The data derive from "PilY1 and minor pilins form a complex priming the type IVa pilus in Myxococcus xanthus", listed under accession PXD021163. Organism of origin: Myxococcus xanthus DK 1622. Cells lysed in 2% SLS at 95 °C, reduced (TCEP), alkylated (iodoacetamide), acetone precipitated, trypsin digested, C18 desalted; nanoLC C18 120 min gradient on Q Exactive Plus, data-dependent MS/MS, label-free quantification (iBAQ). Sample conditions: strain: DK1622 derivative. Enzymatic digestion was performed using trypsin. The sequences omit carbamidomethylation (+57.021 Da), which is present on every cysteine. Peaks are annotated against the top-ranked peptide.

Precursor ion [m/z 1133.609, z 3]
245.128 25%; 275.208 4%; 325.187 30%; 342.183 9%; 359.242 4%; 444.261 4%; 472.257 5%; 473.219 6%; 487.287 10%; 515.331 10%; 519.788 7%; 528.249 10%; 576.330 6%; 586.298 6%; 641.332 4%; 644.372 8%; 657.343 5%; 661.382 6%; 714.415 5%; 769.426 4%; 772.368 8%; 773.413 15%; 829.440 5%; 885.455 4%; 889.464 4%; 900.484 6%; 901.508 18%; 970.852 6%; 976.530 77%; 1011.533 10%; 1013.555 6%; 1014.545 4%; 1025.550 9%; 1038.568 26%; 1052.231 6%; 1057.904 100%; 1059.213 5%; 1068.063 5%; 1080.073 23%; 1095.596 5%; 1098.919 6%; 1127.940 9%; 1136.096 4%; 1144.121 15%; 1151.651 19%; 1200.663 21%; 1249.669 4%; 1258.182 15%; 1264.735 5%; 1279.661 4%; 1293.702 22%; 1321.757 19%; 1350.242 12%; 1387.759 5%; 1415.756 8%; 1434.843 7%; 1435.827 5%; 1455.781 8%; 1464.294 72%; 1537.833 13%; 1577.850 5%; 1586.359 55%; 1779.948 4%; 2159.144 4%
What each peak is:
* 359.242 = y3
* 515.331 = y5
* 644.372 = y6
* 773.413 = y7
* 901.508 = y8
* 1038.568 = y9
* 519.788 = y9^2+
* 1151.651 = y10
* 576.330 = y10^2+
* 1264.735 = y11
* 1321.757 = y12
* 661.382 = y12^2+
* 1434.843 = y13
* 1779.948 = y16
* 1011.533 = y18^2+
* 2159.144 = y19
* 1080.073 = y19^2+
* 1144.121 = y20^2+
* 1200.663 = y21^2+
* 1258.182 = y22^2+
* 1293.702 = y23^2+
* 1350.242 = y24^2+
* 1415.756 = y25^2+
* 1464.294 = y26^2+
* 1537.833 = y27^2+
* 1025.550 = y27^3+
* 1586.359 = y28^2+
* 1057.904 = y28^3+
* 1095.596 = y29^3+
* 325.187 = b3
* 472.257 = b4
* 1249.669 = b22^2+
* 1455.781 = y26-NH3^2+
* 1577.850 = y28-NH3^2+
* 444.261 = a4
* 1127.940 = parent-NH3^3+
* 245.128 = internal PF
* 342.183 = internal PFP
* 473.219 = internal PFPM
* 528.249 = internal PMLAD
* 641.332 = internal PMLADI
* 657.343 = internal PFPMLA
Possible sequences:
1. NLPFPMLADIKHELCNALGILHKEEGVALR - 50%
2. NLPFPMLADLKHELCNALGILHKEEGVALR - 50%
Precursor neutral mass: 3397.805 Da